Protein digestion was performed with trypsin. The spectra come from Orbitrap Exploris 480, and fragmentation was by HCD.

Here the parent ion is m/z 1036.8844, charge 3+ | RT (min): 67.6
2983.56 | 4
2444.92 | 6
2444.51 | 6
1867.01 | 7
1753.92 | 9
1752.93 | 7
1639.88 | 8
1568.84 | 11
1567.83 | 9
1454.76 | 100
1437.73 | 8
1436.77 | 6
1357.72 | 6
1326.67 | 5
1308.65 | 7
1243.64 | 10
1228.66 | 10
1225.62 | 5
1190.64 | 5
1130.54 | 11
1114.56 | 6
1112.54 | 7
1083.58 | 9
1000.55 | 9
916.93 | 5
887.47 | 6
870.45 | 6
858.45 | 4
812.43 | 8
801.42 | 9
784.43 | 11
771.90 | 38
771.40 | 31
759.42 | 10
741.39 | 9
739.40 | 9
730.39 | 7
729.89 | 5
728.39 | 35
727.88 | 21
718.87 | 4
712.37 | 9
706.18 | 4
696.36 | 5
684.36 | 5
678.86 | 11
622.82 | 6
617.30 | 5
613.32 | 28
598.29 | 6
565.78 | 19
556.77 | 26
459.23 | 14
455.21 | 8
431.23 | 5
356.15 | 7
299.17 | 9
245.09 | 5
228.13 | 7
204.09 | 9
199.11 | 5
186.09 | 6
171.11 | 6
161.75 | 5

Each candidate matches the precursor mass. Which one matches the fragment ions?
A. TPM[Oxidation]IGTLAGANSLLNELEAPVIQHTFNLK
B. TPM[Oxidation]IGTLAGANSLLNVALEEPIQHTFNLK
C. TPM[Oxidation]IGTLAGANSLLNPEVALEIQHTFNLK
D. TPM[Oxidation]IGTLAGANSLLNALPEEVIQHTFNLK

It is D, TPM[Oxidation]IGTLAGANSLLNALPEEVIQHTFNLK.

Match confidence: 98%
Fragment assignments:
y12: 1454.76
y12^2+ M+1: 728.39
y12^2+: 727.88
b4: 459.23
y13 M+1: 1568.84
b12: 1130.54
y13^2+: 784.43
y6: 759.42
y10: 1228.66
b13: 1243.64
y13: 1567.83
y8: 1000.55
internal-LNA: 299.17
b7-H2O: 712.37
y6-H2O: 741.39
b8: 801.42
y12-NH3: 1437.73
internal-PEEV: 455.21
b12-H2O: 1112.54
b7: 730.39
internal-LN: 228.13
y15: 1752.93
internal-PEE: 356.15
internal-AN: 186.09
y7: 887.47
y12-H2O: 1436.77
y11: 1357.72
a2: 171.11
y7-NH3: 870.45
internal-PM[Oxidation]: 245.09
b13-H2O: 1225.62
a4: 431.23
b2: 199.11
b6: 617.30
internal-PEEVIQ: 696.36
y12-H2O^2+: 718.87
b9: 858.45